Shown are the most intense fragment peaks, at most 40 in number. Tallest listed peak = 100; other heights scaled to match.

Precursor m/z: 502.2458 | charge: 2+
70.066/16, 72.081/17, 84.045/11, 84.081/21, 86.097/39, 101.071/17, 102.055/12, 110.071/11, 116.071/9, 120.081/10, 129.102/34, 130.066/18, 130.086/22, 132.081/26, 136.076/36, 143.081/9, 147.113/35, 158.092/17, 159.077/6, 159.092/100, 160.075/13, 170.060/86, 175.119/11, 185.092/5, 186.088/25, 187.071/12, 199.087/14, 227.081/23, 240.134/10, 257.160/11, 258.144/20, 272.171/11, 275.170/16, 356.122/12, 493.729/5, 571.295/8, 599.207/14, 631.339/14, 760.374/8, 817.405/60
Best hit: WGEENLQK - almost certain
Theoretical neutral mass: 1002.4771 Da
Matched intensity: 52%
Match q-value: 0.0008
Observed mass: 1002.477 Da
Residues whose order the peaks leave open: E4-L6
Ion assignments: y1+ = 147.113; y2+ = 275.170; y5+ = 631.339; y6+ = 760.374; y7+ = 817.405; y1-H2O+ = 129.102; y1-NH3+ = 130.086; y2-H2O+ = 257.160; y2-NH3+ = 258.144; b5-NH3+ = 599.207; p-NH3++ = 493.729; imm E-H2O = 84.045; imm K-NH3 = 84.081; imm L/I = 86.097; imm Q = 101.071; imm E = 102.055; imm W = 159.092

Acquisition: This one is from Verticillium dahliae JR2. The peptides result from digestion with trypsin. Analysis was carried out on Q Exactive HF. Fragment m/z values are singly charged equivalents where a charge could be assigned, and as recorded otherwise.